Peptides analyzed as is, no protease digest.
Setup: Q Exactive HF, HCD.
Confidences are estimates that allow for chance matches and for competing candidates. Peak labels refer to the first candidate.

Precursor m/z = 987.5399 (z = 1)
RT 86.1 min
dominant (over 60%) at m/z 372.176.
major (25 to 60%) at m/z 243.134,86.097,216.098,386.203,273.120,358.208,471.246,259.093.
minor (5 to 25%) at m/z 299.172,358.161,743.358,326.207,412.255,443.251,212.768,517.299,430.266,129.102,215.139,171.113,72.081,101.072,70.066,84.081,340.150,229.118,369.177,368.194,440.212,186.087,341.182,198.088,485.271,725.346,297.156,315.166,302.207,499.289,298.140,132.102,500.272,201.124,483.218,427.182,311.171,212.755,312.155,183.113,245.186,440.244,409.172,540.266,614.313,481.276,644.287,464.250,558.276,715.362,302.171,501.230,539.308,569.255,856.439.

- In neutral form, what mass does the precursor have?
  986.533 Da, found by subtracting 1.00728 from the m/z and multiplying the difference by 1.

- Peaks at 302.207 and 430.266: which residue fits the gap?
  The residue mass of glutamine (Q) is 128.059, which matches the gap of 128.059.

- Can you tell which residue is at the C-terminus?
  L/I, that is, leucine or isoleucine.

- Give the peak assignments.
  132.102 y_1 | 245.186 y_2 | 302.207 y_3 | 430.266 y_4 | 517.299 y_5 | 243.134 b_2 | 372.176 b_3 | 471.246 b_4 | 558.276 b_5 | 743.358 b_7 | 856.439 b_8 | 412.255 y_4-H2O | 499.289 y_5-H2O | 500.272 y_5-NH3 | 540.266 b_5-H2O | 725.346 b_7-H2O | 215.139 a_2 | 443.251 a_4 | 715.362 a_7 | 273.120 int SQG | 297.156 int VSQ-H2O | 299.172 int QGL | 315.166 int VSQ | 340.150 int EEV-H2O | 358.161 int EEV | 386.203 int SQGL | 72.081 imm. V | 86.097 imm. L/I | 101.072 imm. Q

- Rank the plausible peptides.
  IEEVSQGLL
Estimated confidence: very high, 99%

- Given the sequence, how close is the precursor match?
  The deviation from the calculated m/z of 987.5357 is +4.3 ppm.

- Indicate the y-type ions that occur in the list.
  y1, y2, y3, y4 and y5.